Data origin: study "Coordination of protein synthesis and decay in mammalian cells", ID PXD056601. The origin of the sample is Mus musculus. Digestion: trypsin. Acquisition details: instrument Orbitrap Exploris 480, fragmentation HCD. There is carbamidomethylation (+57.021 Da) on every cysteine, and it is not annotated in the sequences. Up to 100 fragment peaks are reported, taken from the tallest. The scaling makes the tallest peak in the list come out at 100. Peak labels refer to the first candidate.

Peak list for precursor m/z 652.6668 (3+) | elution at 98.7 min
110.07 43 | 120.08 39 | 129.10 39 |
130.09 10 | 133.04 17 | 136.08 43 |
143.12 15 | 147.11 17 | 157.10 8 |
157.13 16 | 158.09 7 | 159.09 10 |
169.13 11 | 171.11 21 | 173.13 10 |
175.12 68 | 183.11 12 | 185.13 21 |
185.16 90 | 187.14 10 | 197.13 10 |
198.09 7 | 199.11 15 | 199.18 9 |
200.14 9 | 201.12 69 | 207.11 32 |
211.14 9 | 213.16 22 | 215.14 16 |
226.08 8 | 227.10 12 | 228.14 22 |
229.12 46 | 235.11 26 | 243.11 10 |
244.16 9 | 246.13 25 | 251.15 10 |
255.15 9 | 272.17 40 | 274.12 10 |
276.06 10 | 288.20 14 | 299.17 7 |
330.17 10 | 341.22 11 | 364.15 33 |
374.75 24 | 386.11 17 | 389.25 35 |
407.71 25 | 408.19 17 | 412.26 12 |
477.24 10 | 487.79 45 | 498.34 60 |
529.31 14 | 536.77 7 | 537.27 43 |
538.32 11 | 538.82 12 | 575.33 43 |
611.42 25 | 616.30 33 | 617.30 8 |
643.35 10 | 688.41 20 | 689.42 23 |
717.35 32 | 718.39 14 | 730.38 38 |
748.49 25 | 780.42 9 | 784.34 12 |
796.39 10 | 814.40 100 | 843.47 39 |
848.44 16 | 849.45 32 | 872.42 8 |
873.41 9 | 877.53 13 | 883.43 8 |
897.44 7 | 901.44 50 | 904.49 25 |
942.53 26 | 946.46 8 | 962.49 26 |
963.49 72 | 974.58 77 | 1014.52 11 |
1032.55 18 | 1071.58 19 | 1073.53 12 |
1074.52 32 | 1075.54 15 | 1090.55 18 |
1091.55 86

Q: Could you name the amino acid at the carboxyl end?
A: Arginine (R)

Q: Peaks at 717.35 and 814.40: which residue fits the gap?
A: The interval measures 97.05 and matches proline (P), residue mass 97.05.

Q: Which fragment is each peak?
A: {"133.04": "imm(C(cam))", "157.13": "a2", "158.09": "y1-17", "175.12": "y1", "185.13": "b2", "255.15": "y2-17", "272.17": "y2", "407.71": "y7^2", "412.26": "b4", "616.30": "y5", "717.35": "y6", "796.39": "y7-18", "814.40": "y7", "883.43": "y8-18", "901.44": "y8", "1014.52": "y9"}

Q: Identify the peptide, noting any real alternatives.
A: IALNLEGCALSPTSQEPR (confident)
Another precursor seems to contribute: LVQNCLWTLR, charge 2, m/z 651.85; its peaks: b2 213.16, y2 288.20, y3 389.25, y4 575.33, y5 688.41, y6 848.44, y7 962.49, y8 1090.55